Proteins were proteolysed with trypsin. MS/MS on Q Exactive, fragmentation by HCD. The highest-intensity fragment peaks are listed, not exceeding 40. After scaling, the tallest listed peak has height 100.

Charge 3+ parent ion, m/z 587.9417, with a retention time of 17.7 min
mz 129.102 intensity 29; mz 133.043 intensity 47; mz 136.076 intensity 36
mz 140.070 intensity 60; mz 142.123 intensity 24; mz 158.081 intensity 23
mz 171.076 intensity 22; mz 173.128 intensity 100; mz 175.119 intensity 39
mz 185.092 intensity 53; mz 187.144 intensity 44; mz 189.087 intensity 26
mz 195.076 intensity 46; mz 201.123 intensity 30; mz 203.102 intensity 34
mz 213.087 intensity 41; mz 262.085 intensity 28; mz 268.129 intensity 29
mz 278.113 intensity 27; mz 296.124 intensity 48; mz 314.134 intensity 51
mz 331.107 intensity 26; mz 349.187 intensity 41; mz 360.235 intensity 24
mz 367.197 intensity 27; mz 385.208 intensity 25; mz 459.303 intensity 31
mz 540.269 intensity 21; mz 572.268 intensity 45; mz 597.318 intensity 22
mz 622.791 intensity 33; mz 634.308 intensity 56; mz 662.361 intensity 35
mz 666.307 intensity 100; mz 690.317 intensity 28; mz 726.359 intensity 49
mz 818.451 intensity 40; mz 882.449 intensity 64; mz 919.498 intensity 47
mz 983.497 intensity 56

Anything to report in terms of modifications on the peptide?
Yes. Modification list: carbamidomethylation on C7 and oxidation on M12.

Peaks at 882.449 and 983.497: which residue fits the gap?
Gap of 101.048 observed, consistent with residue mass 101.048 for threonine (T).

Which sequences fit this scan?
  ETTVSTC[+57.0215]TGVEM[+15.9949]FRK (firm)

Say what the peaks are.
y1-H2O = 129.102, Imm-C(cam) = 133.043, a2 = 203.102, b2-H2O = 213.087, b3-H2O = 314.134, y9-CH4SO++ = 540.269, y9++ = 572.268, y4 = 597.318, y10++ = 622.791, y11-CH4SO++ = 634.308, y5-CH4SO = 662.361, y11++ = 666.307, y5 = 726.359, y7-CH4SO = 818.451, y7 = 882.449, y8-CH4SO = 919.498, y8 = 983.497

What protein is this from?
Elongation factor Tu (tuf, B6ENS0), residues 250 to 264.

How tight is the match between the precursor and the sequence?
Taking 587.9431 as the calculated m/z, the error equals -2.3 ppm.

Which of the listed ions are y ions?
y4, y5, y7, y8, y9, y10 and y11.

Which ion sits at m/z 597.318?
m/z 597.318 corresponds to y4, i.e. the last 4 residues (MFRK), charge 1+.